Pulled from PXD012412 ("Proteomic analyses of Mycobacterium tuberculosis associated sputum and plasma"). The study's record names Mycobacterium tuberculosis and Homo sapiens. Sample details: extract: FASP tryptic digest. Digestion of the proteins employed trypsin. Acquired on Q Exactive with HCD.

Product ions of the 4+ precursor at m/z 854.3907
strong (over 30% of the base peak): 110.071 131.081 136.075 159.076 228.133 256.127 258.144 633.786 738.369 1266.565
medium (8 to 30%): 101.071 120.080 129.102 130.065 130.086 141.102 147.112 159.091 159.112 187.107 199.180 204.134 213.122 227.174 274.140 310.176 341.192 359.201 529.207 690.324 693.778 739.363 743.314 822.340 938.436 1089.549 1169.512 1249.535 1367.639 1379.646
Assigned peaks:
ion	m/z
y1 +K	147.11
y2 +G	204.13
y3 +H	341.19
y6 +PWN	738.37
y8 +AE	938.44
y10 +GC[Propionamide]	1169.51
y11 +P	1266.57
y11++	633.79
y12 +L	1379.65
y12++	690.32
b2 +SA	159.08
b3 +V	258.14
y1-H2O	129.10
y1-NH3	130.09
y2-NH3	187.11
y11-NH3	1249.54
a2	131.08
int. VQ	228.13
int. SVS-H2O	256.13
int. SVS	274.14
int. PGC[Propionamide]AE	529.21
immonium Q	101.07
immonium H	110.07
immonium Y	136.08
immonium W	159.09
Peptide: SAVQGPPERDLCGCYSVSSVLPGC[Propionamide]AEPWNHGK
Assignment confidence: 35%